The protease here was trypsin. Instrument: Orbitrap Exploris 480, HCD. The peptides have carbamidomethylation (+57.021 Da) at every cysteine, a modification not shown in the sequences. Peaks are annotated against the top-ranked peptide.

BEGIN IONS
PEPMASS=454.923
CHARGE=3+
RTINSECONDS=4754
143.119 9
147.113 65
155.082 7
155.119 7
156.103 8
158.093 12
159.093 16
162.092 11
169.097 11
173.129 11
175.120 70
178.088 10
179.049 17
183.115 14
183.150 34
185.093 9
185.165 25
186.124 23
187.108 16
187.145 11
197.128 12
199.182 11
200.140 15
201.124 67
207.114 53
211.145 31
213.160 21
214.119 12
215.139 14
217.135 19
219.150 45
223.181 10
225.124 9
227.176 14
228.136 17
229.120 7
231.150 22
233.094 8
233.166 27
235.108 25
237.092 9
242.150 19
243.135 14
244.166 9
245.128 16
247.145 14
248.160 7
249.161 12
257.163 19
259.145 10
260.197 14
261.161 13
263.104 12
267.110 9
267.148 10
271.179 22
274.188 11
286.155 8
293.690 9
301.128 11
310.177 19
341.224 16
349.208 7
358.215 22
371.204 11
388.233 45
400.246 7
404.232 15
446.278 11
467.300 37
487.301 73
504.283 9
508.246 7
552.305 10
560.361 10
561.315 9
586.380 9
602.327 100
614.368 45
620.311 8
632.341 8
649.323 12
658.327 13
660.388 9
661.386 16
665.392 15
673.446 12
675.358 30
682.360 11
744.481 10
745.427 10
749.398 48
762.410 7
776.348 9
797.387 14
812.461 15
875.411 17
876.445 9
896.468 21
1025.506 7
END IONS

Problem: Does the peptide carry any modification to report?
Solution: None.

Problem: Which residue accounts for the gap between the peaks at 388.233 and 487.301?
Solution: The gap comes to 99.068. The residue that fits is valine (V), residue mass 99.068.

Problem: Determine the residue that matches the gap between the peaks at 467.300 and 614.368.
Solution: Difference 147.068, in line with phenylalanine (F) (residue mass 147.068).

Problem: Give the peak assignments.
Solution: 158.093 (y1-NH3) | 169.097 (b4-NH3^2) | 175.120 (y1) | 257.163 (b3) | 274.188 (y2) | 358.215 (int(PIF)) | 371.204 (y3-NH3) | 388.233 (y3) | 467.300 (b5) | 487.301 (y4) | 602.327 (y5) | 614.368 (b6) | 620.311 (int(PIFFD)) | 749.398 (y6) | 896.468 (y7)

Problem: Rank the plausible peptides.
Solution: {"AGKPIFFDVNVR": "99%"}